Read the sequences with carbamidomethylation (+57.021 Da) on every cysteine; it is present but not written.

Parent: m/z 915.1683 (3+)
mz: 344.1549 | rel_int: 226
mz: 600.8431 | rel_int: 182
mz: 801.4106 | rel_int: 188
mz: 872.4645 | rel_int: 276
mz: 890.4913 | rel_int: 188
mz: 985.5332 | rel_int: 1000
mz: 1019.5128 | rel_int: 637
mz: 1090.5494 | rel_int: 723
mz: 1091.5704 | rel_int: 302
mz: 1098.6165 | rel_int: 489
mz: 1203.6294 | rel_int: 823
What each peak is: {"344.1549": "int. TGGQ", "801.4106": "b7", "872.4645": "b8", "890.4913": "y8", "985.5332": "b9", "1019.5128": "y9", "1090.5494": "y10", "1098.6165": "b10", "1203.6294": "y11"}
Matches:
#1 KAMLEDIAILTGGQVIAEETGLTLEK - very likely
Modified residues: none | Formula: C120H207N29O41S | Explained intensity: 90% | Measured neutral mass: 2742.483 Da

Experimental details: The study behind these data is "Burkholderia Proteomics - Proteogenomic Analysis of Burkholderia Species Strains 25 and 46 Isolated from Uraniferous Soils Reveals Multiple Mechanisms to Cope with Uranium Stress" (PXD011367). Organism of origin: Burkholderia sp. H5.7(2011). The sample: strain: SRS-46; genome: SAMN08567954; material: cells; treatment: untreated (no uranium); dose: 0 µM uranium; time: 1 day; medium: 4 M medium with 0.04% yeast extract. The proteins had been digested by trypsin. Instrument = Q Exactive.